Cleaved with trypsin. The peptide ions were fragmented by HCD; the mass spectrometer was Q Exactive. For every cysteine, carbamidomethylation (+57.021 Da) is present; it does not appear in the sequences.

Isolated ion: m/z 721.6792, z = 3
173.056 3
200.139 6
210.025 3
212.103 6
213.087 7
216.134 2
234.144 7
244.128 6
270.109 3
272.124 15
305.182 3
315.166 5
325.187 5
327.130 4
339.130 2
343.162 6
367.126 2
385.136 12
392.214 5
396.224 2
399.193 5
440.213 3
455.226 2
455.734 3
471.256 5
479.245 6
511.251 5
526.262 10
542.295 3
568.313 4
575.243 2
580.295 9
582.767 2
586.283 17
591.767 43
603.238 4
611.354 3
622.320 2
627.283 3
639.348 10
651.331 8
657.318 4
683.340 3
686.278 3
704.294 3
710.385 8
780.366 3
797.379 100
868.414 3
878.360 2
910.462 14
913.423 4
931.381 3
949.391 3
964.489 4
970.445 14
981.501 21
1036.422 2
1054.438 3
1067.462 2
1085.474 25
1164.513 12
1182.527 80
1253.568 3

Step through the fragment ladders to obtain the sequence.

Neutral precursor mass: 2162.016 Da, from m/z 721.6792 at charge 3+.

Start at 19.018 (water plus a proton) and follow the y series from the C-terminus:
y2 234.144: +215.126 = possibly K + S
y3 305.182: +71.038 = A
y4 392.214: +87.032 = S
y5 479.245: +87.031 = S
y6 580.295: +101.050 = T
y7 651.331: +71.036 = A
y9 913.423: +262.092 = possibly D + F, or M + M
y10 970.445: +57.022 = G
y11 1085.474: +115.029 = maybe D
y12 1182.527: +97.053 = P
y13 1253.568: +71.041 = A
Taking the last y ion from MH+ leaves 909.46 = residues left unassigned

The b ions, taken from the N-terminus, build up from a proton (1.007):
b2 173.056: +172.049 = possibly D + G
b3 272.124: +99.068 = V
b4 343.162: +71.038 = A
b5 471.256: +128.094 = K
b6 586.283: +115.027 = D
b7 683.340: +97.057 = P
b8 797.379: +114.039 = N
b9 910.462: +113.083 = L/I
b10 981.501: +71.039 = A

The steps fix (172.049 Da)VAKDPNLAP(115.029 Da)G(262.092 Da)ATSSA(215.126 Da), where a mass stands for residues that they leave open. L stands for leucine or isoleucine, which have the same mass.

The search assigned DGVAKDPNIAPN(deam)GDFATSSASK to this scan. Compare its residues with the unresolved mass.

172.049 Da is DG, whose residues add up to 172.048.
115.029 Da is N(deam), whose residues add up to 115.027.
262.092 Da is DF, whose residues add up to 262.095.
215.126 Da is SK, whose residues add up to 215.127.
Total: 2162.013 Da calculated, 2162.016 Da from the precursor.

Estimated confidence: 99%
Peaks accounted for:
* 173.056 = b2
* 200.139 = internal-AK
* 212.103 = internal-PN
* 213.087 = internal-DP
* 216.134 = y2-18
* 234.144 = y2
* 244.128 = a3
* 270.109 = internal-PN(deam)G
* 272.124 = b3
* 305.182 = y3
* 315.166 = a4
* 325.187 = internal-PNI
* 327.130 = internal-DPN
* 343.162 = b4
* 385.136 = internal-PN(deam)GD
* 392.214 = y4
* 396.224 = internal-PNIA
* 399.193 = b8^2+
* 440.213 = internal-DPNI
* 455.226 = internal-KDPN
* 455.734 = b9^2+
* 471.256 = b5
* 479.245 = y5
* 580.295 = y6
* 582.767 = y12-18^2+
* 586.283 = b6
* 591.767 = y12^2+
* 603.238 = internal-PN(deam)GDFA
* 627.283 = y13^2+
* 651.331 = y7
* 683.340 = b7
* 797.379 = b8
* 910.462 = b9
* 913.423 = y9
* 970.445 = y10
* 981.501 = b10
* 1067.462 = y11-18
* 1085.474 = y11
* 1164.513 = y12-18
* 1182.527 = y12
* 1253.568 = y13